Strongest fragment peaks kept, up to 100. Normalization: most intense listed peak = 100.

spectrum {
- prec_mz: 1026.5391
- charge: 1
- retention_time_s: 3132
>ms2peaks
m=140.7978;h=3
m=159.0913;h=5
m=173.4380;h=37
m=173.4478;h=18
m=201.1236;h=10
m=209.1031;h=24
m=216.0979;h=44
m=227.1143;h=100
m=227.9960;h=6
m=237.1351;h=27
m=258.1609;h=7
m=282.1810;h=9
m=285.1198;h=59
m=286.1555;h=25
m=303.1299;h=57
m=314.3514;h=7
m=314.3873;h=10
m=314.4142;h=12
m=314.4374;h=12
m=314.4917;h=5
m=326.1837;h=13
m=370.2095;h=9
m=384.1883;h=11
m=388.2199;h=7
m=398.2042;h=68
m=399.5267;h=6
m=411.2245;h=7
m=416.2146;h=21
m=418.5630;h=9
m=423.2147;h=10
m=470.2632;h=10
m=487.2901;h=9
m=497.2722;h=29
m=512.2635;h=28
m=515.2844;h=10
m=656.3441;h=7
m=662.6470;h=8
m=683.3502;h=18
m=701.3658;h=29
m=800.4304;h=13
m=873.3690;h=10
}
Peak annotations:
159.0913	W immonium
201.1236	SI internal
209.1031	y2-H2O
216.0979	b2
227.1143	y2
237.1351	VH internal
258.1609	VW-CO internal
286.1555	VW internal
303.1299	b3
326.1837	y3
388.2199	a4
398.2042	b4-H2O
416.2146	b4
423.2147	WVH internal
487.2901	a5
497.2722	b5-H2O
512.2635	y4
515.2844	b5
683.3502	b6-H2O
701.3658	b6
800.4304	b7
Rank 1: SQSIVWVHA
Conf.: 99%
Modified residues: none | Mass error: +2.3 ppm | Bonds covered: 6 of 8 | From protein: Ataxin-10 (ATXN10, Q9UBB4) | Protein positions: 149-157 | Species: Homo sapiens

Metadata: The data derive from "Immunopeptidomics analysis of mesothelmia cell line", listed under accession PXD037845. Sample from Homo sapiens. Was there a digestion step? No, the peptides were measured without protease treatment. Tandem mass spectra were obtained on Orbitrap Fusion.